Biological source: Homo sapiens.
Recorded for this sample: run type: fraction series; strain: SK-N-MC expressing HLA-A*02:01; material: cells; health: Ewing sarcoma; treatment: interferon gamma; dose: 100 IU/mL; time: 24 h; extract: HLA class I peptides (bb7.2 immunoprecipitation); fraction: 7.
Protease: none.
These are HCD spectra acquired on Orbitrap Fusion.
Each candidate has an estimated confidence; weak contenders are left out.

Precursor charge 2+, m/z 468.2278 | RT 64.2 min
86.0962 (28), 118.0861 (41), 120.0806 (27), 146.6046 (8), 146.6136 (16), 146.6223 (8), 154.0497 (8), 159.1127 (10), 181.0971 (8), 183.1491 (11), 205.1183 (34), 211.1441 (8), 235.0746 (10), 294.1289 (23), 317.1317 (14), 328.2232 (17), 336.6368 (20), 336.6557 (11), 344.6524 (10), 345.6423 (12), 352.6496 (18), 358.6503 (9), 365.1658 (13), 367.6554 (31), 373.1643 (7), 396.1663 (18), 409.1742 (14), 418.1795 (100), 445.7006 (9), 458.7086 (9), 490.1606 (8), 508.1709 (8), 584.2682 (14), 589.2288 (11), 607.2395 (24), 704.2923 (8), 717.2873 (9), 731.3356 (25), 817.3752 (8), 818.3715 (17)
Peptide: AQDPTAFSV
Confidence in the match: 0.90
Mods: none | Monoisotopic mass: 934.4396 Da | Precursor mass error: +1.5 ppm | Bonds covered: 3 of 8 | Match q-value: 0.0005 | Source protein: Lysine-rich nucleolar protein 1 (KNOP1, Q1ED39) | Neutral mass: 934.441 Da | Stretches of unproven order: A1-A6
Peak identities:
118.09 → y1
120.08 → imm F
205.12 → y2
584.27 → b6
731.34 → b7
818.37 → b8
Likely co-fragmented peptide: SM(+15.99)SADVPLV [z=2] - b2 235.07, y3 328.22, b5 508.17, b6 607.24, b7 704.29, b8 817.38